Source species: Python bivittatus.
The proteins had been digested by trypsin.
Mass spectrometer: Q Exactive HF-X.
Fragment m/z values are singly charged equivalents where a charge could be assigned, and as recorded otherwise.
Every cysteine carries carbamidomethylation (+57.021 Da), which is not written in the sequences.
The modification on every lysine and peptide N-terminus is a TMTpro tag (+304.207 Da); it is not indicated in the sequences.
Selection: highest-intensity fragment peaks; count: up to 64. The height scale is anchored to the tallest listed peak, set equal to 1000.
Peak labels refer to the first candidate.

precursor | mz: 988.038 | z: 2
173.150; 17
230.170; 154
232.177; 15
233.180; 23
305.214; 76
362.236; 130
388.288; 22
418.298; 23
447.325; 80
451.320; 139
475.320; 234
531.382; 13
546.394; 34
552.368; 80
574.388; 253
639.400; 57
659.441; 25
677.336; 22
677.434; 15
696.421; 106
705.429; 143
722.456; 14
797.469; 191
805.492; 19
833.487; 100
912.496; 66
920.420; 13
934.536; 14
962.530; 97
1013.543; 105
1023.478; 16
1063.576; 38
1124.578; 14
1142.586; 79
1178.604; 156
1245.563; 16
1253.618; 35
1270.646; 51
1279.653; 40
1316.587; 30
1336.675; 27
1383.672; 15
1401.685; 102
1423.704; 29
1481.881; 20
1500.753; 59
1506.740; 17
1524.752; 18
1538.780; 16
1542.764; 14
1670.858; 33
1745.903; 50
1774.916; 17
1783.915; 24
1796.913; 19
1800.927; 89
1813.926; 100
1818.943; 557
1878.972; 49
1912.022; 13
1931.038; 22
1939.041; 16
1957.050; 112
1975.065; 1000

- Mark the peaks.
  451.32 -> y1, 552.37 -> y2, 639.40 -> y3, 696.42 -> y4, 797.47 -> y5, 912.50 -> y6, 1013.54 -> y7, 1142.59 -> y8, 1270.65 -> y9, 1401.69 -> y10, 1500.75 -> y11, 362.24 -> b1, 475.32 -> b2, 574.39 -> b3, 705.43 -> b4, 833.49 -> b5, 962.53 -> b6, 1063.58 -> b7, 1178.60 -> b8, 1279.65 -> b9, 1336.68 -> b10, 1423.70 -> b11, 1524.75 -> b12, 1124.58 -> y8-18, 1253.62 -> y9-17, 1383.67 -> y10-18, 1506.74 -> b12-18, 447.33 -> a2, 546.39 -> a3, 677.43 -> a4, 805.49 -> a5, 934.54 -> a6, 1975.07 -> precursor, 305.21 -> intact tag

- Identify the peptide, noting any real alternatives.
  GIVMQETDTGSTK (secure, 99%)

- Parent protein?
  Xin actin-binding repeat-containing protein 1-like (LOC103065898, A0A9F5MTW9), residues 1218 to 1230.

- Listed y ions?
  y1, y2, y3, y4, y5, y6, y7, y8, y9, y10 and y11.

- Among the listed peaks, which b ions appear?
  b1, b2, b3, b4, b5, b6, b7, b8, b9, b10, b11 and b12.